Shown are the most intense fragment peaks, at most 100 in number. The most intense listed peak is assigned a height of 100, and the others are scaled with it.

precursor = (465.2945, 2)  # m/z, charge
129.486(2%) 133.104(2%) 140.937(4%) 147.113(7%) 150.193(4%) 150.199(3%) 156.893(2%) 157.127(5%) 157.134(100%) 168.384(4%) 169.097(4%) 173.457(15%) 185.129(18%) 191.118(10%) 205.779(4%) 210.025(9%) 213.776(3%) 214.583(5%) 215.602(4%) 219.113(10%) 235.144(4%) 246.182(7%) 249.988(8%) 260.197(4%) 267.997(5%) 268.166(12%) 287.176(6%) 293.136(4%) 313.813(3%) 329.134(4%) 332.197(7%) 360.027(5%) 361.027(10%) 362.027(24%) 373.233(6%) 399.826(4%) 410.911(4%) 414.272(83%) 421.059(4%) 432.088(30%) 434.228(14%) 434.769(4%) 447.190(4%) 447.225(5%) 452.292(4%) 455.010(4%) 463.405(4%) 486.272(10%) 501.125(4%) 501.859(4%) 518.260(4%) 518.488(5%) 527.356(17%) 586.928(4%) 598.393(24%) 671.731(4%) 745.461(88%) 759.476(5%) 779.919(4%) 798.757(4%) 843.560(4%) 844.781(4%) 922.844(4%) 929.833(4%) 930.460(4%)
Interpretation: AIFAIPAVK (prob. 0.99)
Theoretical neutral mass: 928.5746 Da; Backbone bonds with an ion: 6 of 8; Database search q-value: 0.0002; Species: Dehalococcoides mccartyi
Fragment matches: y1 147.113 | a2 157.134 | internal-PA 169.097 | b2 185.129 | internal-FA-CO 191.118 | internal-FA 219.113 | y2 246.182 | internal-PAV 268.166 | b3 332.197 | y7(2+) 373.233 | y4 414.272 | y5 527.356 | y6 598.393 | y7 745.461

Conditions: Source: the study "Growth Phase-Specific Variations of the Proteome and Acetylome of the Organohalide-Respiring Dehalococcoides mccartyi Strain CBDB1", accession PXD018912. The sample originates from Dehalococcoides mccartyi CBDB1. The sample: strain: CBDB1; material: cells; medium: carbonate-buffered synthetic medium with acetate, hydrogen and 1,2,3-trichlorobenzene. Enzyme used for proteolysis: trypsin.